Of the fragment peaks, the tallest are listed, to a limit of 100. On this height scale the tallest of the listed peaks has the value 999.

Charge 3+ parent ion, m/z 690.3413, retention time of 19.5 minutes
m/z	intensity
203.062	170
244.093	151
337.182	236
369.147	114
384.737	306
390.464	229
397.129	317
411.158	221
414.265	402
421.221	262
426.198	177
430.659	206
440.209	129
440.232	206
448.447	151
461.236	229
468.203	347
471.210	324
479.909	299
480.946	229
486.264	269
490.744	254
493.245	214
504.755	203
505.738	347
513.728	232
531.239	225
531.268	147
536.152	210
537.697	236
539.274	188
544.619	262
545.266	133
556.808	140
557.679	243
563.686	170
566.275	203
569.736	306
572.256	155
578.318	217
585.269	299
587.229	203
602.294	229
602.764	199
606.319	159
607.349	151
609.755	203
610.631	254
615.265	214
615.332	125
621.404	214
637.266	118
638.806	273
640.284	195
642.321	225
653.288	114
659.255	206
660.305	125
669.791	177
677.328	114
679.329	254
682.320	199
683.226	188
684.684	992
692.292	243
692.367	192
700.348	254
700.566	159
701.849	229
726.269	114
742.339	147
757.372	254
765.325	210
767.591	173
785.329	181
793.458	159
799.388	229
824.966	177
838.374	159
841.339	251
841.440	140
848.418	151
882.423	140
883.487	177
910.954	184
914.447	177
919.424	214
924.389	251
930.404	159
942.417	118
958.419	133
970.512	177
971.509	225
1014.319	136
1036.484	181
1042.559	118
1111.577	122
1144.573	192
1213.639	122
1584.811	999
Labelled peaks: y4 414.27; y7++ +EPK 384.74; y8 +D 883.49; y9 +S 970.51; y11++ +AA 556.81; y12 +T 1213.64; y14++ +GE 700.35; y15++ +N 757.37; y16 +A 1584.81; y19++ +GGE 914.45; y17-H2O++ 848.42; b5-NH3 468.20; b7-NH3 653.29; b9-H2O 838.37
Best match: QLGGEANGETAASDEPKPLGK
Estimated confidence: very high, 99%
Formula: C86H141N25O34 | Theoretical neutral mass: 2068.0073 Da | Matched intensity: 17% | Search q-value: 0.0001 | Protein's organism: Brucella abortus | Neutral mass: 2068.002 Da

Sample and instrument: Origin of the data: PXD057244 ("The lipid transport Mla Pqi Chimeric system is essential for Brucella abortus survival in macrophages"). This one is from Brucella abortus. The sample: material: cell lysate; extract: Strep-tag affinity pull-down of MpcA (MagStrep XT beads). The digesting enzyme was trypsin. The mass spectrometer was timsTOF Pro.